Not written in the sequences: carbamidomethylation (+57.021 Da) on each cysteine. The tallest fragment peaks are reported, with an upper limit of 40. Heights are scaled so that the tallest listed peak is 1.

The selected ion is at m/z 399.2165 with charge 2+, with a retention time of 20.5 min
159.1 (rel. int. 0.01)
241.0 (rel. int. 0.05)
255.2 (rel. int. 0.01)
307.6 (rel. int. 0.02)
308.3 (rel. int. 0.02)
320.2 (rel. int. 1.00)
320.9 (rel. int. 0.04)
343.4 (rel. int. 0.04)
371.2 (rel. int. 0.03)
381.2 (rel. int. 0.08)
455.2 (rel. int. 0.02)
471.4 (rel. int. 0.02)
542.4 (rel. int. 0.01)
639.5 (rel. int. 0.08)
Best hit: SAPAQPAR
How sure: confident, 99%
Formula: C33H56N12O11 | Calculated mass: 796.4192 Da | Precursor error: -0.9 ppm | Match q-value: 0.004 | Observed mass: 796.418 Da | Peptide ends: one end was not made by the enzyme | Residues the ladder does not order: S1-A2, P3-Q5, P6-R8
What each peak is: 320.2 (y6^2); 343.4 (y3); 639.5 (y6)

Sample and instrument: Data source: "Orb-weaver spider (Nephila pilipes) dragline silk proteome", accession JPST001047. The sample analysed here came from Nephila pilipes. Sample details: material: dragline silk. Protein digestion was performed with trypsin. Spectra were acquired on LTQ Orbitrap. Fragments were measured at unit resolution, so match them within 0.5 m/z.